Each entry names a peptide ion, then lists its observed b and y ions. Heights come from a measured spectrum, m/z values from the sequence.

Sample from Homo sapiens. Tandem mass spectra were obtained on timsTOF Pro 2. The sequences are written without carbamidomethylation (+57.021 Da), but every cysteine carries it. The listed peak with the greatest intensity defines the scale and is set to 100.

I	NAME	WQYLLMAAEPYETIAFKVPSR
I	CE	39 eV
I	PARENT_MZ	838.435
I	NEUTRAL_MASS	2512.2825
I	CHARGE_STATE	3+
# Peak m/z | abundance | Annotation
315.145 | 92 | b2
359.204 | 68 | y3
402.740 | 9 | y7^2+
458.272 | 47 | y4
459.282 | 19 | y8^2+
478.208 | 82 | b3
509.806 | 31 | y9^2+
586.367 | 40 | y5
591.293 | 71 | b4
655.859 | 40 | y11^2+
704.377 | 100 | b5
704.385 | 61 | y12^2+
733.436 | 50 | y6
768.906 | 20 | y13^2+
804.425 | 36 | y14^2+
804.473 | 39 | y7
835.417 | 28 | b6
839.944 | 43 | y15^2+
905.464 | 28 | y16^2+
906.454 | 33 | b7
917.557 | 19 | y8
962.006 | 22 | y17^2+
1018.548 | 26 | y18^2+
1018.604 | 58 | y9
1100.080 | 44 | y19^2+
1147.647 | 37 | y10
1164.109 | 16 | y20^2+
1310.710 | 26 | y11
1407.763 | 50 | y12
1536.806 | 9 | y13
1607.843 | 9 | y14
1678.880 | 18 | y15
$$$$

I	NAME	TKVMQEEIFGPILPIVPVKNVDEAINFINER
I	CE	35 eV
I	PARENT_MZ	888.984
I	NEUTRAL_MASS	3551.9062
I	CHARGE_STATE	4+
# Peak m/z | abundance | Annotation
230.150 | 61 | b2
304.162 | 76 | y2
453.246 | 26 | y7^2+
460.259 | 46 | b4
531.289 | 51 | y4
582.292 | 77 | b10^2+
630.818 | 79 | b11^2+
678.357 | 33 | y5
687.360 | 80 | b12^2+
717.355 | 51 | y12^2+
743.902 | 63 | b13^2+
792.400 | 50 | y6
792.429 | 100 | b14^2+
846.403 | 35 | b7
848.971 | 61 | b15^2+
879.463 | 89 | y15^2+
898.505 | 12 | b16^2+
928.997 | 40 | y16^2+
959.487 | 17 | b8
985.539 | 28 | y17^2+
1034.065 | 82 | y18^2+
1090.607 | 28 | y19^2+
1106.555 | 34 | b9
1147.149 | 65 | y20^2+
1163.577 | 40 | b10
1195.676 | 32 | y21^2+
1220.591 | 91 | y10
1224.682 | 30 | b22^2+
1289.203 | 27 | b23^2+
1433.702 | 12 | y12
1486.797 | 27 | b13
1561.797 | 24 | y13
$$$$

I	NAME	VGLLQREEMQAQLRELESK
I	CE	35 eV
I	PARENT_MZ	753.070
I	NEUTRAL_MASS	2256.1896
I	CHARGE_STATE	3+
# Peak m/z | abundance | Annotation
234.145 | 84 | y2
363.187 | 30 | y3
437.753 | 69 | y7^2+
463.259 | 96 | b8^2+
537.301 | 78 | y9^2+
592.808 | 15 | b10^2+
601.330 | 14 | y10^2+
666.851 | 84 | y11^2+
667.425 | 29 | b6
692.356 | 64 | b12^2+
731.372 | 81 | y12^2+
761.415 | 14 | y6
874.499 | 15 | y7
925.510 | 59 | b8
937.973 | 71 | y15^2+
948.012 | 100 | b16^2+
994.515 | 51 | y16^2+
1002.558 | 58 | y8
1012.533 | 48 | b17^2+
1051.057 | 30 | y17^2+
1056.049 | 15 | b18^2+
1056.551 | 100 | b9
1073.595 | 15 | y9
1079.568 | 77 | y18^2+
1201.654 | 42 | y10
1383.705 | 60 | b12
$$$$

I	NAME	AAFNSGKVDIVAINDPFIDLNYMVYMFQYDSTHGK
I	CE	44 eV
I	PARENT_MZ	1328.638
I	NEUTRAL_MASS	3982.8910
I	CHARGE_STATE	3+
# Peak m/z | abundance | Annotation
529.273 | 96 | y5
885.387 | 24 | y14^2+
935.422 | 24 | y8
1102.589 | 72 | b11
1173.626 | 59 | b12
1213.531 | 59 | y10
1286.710 | 52 | b13
1304.659 | 100 | b24^2+
1376.594 | 80 | y11
1386.191 | 59 | b25^2+
1475.662 | 48 | y12
$$$$

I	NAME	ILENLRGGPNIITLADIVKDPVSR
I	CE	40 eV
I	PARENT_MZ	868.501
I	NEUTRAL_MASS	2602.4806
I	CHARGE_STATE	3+
# Peak m/z | abundance | Annotation
227.175 | 20 | b2
351.201 | 21 | y6^2+
356.218 | 33 | b3
457.277 | 19 | y8^2+
458.272 | 42 | y4
514.790 | 20 | y9^2+
532.796 | 100 | b10^2+
550.309 | 22 | y10^2+
573.299 | 21 | y5
583.345 | 9 | b5
589.338 | 42 | b11^2+
606.851 | 53 | y11^2+
645.880 | 44 | b12^2+
657.375 | 11 | y12^2+
696.404 | 21 | b13^2+
701.394 | 27 | y6
713.917 | 79 | y13^2+
739.446 | 24 | b6
752.946 | 10 | b14^2+
788.464 | 10 | b15^2+
800.462 | 21 | y7
845.978 | 19 | b16^2+
853.489 | 9 | b8
904.517 | 21 | y17^2+
913.547 | 60 | y8
933.028 | 48 | y18^2+
1028.573 | 50 | y9
1064.585 | 50 | b10
1073.615 | 10 | b20^2+
1099.611 | 35 | y10
1177.669 | 10 | b11
1212.695 | 9 | y11
1215.192 | 47 | b23^2+
1290.753 | 23 | b12
1313.742 | 49 | y12
1391.801 | 10 | b13
1426.826 | 21 | y13
1504.885 | 9 | b14
1690.949 | 24 | b16
$$$$

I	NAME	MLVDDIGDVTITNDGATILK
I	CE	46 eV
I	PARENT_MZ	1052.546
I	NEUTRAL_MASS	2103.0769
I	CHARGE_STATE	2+
# Peak m/z | abundance | Annotation
245.132 | 53 | b2
260.197 | 9 | y2
344.200 | 42 | b3
373.281 | 55 | y3
459.227 | 34 | b4
474.329 | 54 | y4
545.366 | 20 | y5
574.254 | 100 | b5
602.387 | 55 | y6
687.338 | 70 | b6
717.414 | 27 | y7
744.360 | 42 | b7
831.457 | 21 | y8
859.387 | 44 | b8
932.505 | 65 | y9
958.455 | 51 | b9
1045.589 | 56 | y10
1059.503 | 9 | b10
1146.636 | 75 | y11
1172.587 | 9 | b11
1245.705 | 48 | y12
1273.634 | 47 | b12
1360.732 | 41 | y13
1417.753 | 83 | y14
1530.837 | 45 | y15
1645.864 | 29 | y16
$$$$

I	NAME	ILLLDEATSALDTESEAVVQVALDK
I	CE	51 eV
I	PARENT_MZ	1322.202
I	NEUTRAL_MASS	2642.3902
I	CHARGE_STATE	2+
# Peak m/z | abundance | Annotation
262.140 | 48 | y2
375.224 | 36 | y3
446.261 | 88 | y4
545.329 | 49 | y5
568.370 | 14 | b5
673.388 | 16 | y6
697.413 | 100 | b6
768.450 | 36 | b7
772.456 | 52 | y7
869.498 | 74 | b8
871.525 | 35 | y8
942.562 | 33 | y9
956.530 | 43 | b9
1071.604 | 70 | y10
1140.651 | 16 | b11
1158.636 | 29 | y11
1255.678 | 38 | b12
1287.679 | 16 | y12
1356.726 | 32 | b13
1388.727 | 30 | y13
1503.754 | 14 | y14
1616.838 | 52 | y15
$$$$

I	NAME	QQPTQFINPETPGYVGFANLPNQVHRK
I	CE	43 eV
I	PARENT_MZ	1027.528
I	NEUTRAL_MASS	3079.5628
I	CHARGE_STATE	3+
# Peak m/z | abundance | Annotation
257.124 | 64 | b2
303.214 | 30 | y2
440.273 | 100 | y3
583.283 | 94 | b5
588.833 | 40 | y10^2+
690.878 | 33 | y12^2+
730.352 | 33 | b6
781.443 | 12 | y6
843.436 | 33 | b7
878.495 | 28 | y7
898.981 | 30 | y16^2+
957.479 | 12 | b8
1014.026 | 74 | y18^2+
1062.553 | 36 | y19^2+
1119.574 | 12 | y20^2+
1176.116 | 25 | y21^2+
1249.651 | 36 | y22^2+
1313.680 | 28 | y23^2+
1364.204 | 14 | y24^2+
1380.750 | 37 | y12
1412.730 | 12 | y25^2+
$$$$

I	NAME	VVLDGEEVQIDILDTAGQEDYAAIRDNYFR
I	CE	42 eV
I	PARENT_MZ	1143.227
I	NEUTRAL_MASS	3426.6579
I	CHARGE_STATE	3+
# Peak m/z | abundance | Annotation
312.228 | 20 | b3
427.255 | 42 | b4
563.294 | 72 | y9^2+
613.319 | 44 | b6
644.825 | 76 | y10^2+
742.362 | 20 | b7
841.430 | 42 | b8
859.400 | 44 | y14^2+
1059.498 | 50 | y18^2+
1082.573 | 20 | b10
1173.553 | 22 | y20^2+
1230.095 | 100 | y21^2+
1294.125 | 22 | y22^2+
1310.684 | 44 | b12
1343.659 | 48 | y23^2+
1408.180 | 28 | y24^2+
1501.212 | 22 | y26^2+
1558.726 | 74 | y27^2+
1615.268 | 88 | y28^2+
$$$$

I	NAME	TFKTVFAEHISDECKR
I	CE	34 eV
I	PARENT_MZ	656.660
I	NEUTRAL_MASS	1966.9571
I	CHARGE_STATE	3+
# Peak m/z | abundance | Annotation
377.218 | 55 | b3
454.219 | 79 | y7^2+
463.245 | 34 | y3
478.266 | 52 | b4
522.748 | 55 | y8^2+
531.274 | 97 | b9^2+
577.334 | 100 | b5
592.287 | 39 | y4
622.788 | 57 | y10^2+
696.322 | 97 | y11^2+
707.314 | 15 | y5
724.403 | 18 | b6
745.856 | 100 | y12^2+
794.346 | 33 | y6
796.380 | 70 | y13^2+
860.428 | 43 | y14^2+
907.430 | 93 | y7
924.483 | 16 | b8
1044.489 | 52 | y8
1061.542 | 52 | b9
1173.532 | 16 | y9
1244.569 | 22 | y10
1391.637 | 54 | y11
$$$$

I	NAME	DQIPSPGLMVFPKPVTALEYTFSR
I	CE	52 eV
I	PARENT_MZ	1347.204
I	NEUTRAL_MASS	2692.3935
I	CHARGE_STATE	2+
# Peak m/z | abundance | Annotation
808.420 | 100 | b8
939.460 | 29 | b9
1038.529 | 61 | b10
1185.597 | 29 | b11
1282.650 | 61 | b12
1508.811 | 55 | y13
$$$$